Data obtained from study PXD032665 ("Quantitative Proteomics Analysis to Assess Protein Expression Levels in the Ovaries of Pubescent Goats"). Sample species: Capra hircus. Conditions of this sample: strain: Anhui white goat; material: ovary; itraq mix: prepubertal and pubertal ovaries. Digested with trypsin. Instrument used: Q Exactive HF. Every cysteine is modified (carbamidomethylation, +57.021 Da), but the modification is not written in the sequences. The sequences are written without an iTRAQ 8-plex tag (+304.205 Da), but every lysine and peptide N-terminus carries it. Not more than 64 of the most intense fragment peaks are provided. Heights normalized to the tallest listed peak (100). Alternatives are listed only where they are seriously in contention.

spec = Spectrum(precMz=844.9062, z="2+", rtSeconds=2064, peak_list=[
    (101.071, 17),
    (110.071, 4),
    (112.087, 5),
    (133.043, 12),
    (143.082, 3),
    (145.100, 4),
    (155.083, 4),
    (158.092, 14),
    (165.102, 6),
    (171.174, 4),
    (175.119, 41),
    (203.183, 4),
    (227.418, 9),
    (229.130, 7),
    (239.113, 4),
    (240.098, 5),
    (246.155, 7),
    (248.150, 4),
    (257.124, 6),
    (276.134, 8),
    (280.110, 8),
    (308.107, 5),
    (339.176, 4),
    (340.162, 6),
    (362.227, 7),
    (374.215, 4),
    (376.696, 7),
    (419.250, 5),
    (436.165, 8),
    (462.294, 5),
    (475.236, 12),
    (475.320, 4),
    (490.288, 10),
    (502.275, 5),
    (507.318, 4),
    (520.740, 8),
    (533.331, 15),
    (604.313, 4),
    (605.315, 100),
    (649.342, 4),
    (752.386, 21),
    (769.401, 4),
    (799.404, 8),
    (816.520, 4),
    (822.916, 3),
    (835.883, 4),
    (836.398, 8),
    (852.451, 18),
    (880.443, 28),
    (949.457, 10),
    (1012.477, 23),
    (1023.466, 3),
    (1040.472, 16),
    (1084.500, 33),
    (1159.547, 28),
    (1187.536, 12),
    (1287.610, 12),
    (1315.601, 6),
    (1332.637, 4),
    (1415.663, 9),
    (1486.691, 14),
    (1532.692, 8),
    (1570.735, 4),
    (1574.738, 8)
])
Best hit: unassigned